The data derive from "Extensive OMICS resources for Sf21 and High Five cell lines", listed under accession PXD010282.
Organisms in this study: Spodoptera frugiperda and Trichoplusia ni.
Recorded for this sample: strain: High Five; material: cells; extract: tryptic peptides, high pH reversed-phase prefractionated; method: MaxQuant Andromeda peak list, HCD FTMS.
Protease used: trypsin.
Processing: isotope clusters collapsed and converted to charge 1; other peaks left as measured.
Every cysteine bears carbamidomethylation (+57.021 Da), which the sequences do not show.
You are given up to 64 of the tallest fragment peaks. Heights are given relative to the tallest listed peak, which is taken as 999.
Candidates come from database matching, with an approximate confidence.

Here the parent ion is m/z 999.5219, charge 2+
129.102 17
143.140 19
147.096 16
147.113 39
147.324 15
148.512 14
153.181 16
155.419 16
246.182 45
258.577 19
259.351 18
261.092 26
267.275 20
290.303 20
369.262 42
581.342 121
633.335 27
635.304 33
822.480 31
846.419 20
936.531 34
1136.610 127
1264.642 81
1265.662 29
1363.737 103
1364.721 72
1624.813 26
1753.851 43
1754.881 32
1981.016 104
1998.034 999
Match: RVLPDAGLNAEQVMEEVK (almost certain)
Modified residues: none; Chemical formula: C85H144N24O29S; Calculated mass: 1997.0252 Da; Intensity explained: 72%; Backbone bonds with an ion: 8 of 17; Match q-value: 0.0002; Observed mass: 1997.029 Da; Stretches of unproven order: R1-L3, P4-D5, A6-L8, A10-E11, Q12-V13, M14-E16
Identified fragments: 129.10 is y1-H2O, 147.11 is y1, 246.18 is y2, 369.26 is b3, 581.34 is b5, 635.30 is y5, 822.48 is b8, 936.53 is b9, 1136.61 is b11, 1363.74 is b13, 1998.03 is prec